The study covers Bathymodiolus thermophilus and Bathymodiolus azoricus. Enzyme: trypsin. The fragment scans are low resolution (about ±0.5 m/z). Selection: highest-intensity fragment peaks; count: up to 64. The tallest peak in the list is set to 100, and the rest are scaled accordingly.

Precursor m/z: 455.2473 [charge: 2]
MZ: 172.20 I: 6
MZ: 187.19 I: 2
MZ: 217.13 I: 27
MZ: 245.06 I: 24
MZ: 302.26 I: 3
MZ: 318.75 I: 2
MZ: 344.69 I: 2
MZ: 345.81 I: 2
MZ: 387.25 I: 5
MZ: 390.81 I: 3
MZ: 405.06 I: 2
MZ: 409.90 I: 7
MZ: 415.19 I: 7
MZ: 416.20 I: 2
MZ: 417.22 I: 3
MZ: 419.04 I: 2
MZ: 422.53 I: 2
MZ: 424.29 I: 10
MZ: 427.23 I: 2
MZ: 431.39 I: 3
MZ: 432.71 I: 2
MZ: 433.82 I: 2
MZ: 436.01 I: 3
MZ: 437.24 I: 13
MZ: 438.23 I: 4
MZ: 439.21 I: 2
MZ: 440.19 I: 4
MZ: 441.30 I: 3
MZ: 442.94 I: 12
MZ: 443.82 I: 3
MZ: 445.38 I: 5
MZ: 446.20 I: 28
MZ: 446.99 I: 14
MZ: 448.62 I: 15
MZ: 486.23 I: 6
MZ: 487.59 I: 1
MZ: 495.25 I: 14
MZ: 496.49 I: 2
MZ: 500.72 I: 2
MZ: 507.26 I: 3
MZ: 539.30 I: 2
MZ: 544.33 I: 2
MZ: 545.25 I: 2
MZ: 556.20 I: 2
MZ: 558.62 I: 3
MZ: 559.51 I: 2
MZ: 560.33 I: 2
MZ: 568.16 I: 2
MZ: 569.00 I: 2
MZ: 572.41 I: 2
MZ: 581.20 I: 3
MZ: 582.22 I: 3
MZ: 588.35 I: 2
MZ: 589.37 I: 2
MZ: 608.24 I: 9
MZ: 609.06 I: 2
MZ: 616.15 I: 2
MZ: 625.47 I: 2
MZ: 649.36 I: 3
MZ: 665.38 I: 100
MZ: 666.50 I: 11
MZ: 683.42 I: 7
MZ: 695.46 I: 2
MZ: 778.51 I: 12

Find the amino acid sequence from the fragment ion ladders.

For the precursor at m/z 455.2473 in charge state 2+, the neutral mass is 908.480 Da.

y ladder from the C-terminus, baseline water + proton = 19.018:
y 424.29: +405.27 = a gap, left open
y 495.25: +70.96 = A
y 608.24: +112.99 = L/I
y 665.38: +57.14 = G
y 778.51: +113.13 = L/I
From the final y ion to the full peptide (MH+): 130.98 = M

The b series is read from the N-terminus and starts from a proton (1.007):
b2 245.06: +244.05 = a gap, perhaps D + E, or F + P, or L/I + M, or M(+15.99) + P
b3 302.26: +57.20 = G
b4 415.19: +112.93 = L/I
b5 486.23: +71.04 = A
b6 649.36: +163.13 = Y
From the last b ion to the whole peptide (MH+, less water): 242.12 = a gap, perhaps E + L/I, or K/Q + N

These singly charged ions give only part of the sequence: MLGLAY[242.12 Da]. I and L are not distinguished.

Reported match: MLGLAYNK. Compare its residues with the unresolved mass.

242.12 Da is NK, whose residues add up to 242.138.
The peptide's calculated mass is 908.479 Da.

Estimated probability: 99%
Matched peaks:
217.13  a2
245.06  b2
302.26  b3
387.25  a4
415.19  b4
416.20  b4 M+1
424.29  y3
446.20  precursor-H2O^2+
486.23  b5
495.25  y4
608.24  y5
609.06  y5 M+1
649.36  b6
665.38  y6
666.50  y6 M+1
778.51  y7